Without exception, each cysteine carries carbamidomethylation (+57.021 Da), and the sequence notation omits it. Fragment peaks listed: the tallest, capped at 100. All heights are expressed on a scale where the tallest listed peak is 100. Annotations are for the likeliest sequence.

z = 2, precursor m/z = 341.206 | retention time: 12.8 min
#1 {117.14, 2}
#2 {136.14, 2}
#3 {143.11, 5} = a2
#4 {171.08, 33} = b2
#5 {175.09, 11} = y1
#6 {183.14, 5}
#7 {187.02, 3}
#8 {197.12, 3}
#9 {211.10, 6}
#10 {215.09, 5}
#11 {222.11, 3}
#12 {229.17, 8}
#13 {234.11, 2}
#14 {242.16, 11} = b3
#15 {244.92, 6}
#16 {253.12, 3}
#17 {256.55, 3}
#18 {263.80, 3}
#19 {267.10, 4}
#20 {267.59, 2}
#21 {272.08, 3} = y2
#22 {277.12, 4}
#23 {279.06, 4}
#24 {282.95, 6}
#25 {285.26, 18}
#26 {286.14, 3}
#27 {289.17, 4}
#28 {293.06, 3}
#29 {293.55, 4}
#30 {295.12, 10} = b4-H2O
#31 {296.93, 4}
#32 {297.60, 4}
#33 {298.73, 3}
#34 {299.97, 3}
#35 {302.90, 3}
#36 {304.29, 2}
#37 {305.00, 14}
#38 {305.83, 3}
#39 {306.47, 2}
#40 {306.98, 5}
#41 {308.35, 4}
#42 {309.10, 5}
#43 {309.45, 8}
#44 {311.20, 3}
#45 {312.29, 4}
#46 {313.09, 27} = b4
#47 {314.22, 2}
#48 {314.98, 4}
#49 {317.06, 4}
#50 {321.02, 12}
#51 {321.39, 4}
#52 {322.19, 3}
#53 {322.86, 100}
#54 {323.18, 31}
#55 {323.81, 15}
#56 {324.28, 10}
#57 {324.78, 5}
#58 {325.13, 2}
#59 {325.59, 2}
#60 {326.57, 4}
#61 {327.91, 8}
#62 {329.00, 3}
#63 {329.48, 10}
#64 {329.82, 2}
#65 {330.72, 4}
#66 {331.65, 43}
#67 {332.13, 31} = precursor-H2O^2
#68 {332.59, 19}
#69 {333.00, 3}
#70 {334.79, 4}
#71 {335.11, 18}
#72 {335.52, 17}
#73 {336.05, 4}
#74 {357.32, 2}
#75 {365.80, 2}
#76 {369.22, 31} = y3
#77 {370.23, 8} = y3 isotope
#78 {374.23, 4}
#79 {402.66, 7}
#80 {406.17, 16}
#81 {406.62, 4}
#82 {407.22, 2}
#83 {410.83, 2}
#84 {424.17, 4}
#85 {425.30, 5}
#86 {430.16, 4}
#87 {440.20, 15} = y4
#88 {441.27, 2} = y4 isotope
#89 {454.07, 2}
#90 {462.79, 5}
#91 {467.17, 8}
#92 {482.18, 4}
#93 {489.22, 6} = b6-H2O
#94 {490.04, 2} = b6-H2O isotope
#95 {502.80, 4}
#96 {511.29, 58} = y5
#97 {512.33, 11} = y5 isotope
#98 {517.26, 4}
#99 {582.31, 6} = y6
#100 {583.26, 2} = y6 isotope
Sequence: VAAAPPR (99%)
Modifications: none; Theoretical neutral mass: 680.3970 Da; Explained intensity: 32%; Cleavages seen: 6 of 6; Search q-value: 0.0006; Protein match: Cdc42 effector protein 4 (Cdc42ep4, Q9JM96); Location: 324-330; Precursor neutral mass: 680.397 Da

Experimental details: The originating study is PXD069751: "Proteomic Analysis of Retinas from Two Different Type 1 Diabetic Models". Organism(s): Mus musculus. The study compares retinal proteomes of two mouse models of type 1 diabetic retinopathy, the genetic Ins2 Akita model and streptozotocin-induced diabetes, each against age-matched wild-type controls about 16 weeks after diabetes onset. The sample: material: retina. The sample was digested using trypsin. Fragmentation was carried out by CID, with Orbitrap Eclipse as the instrument. Fragment masses are of low resolution, good to about 0.5 m/z.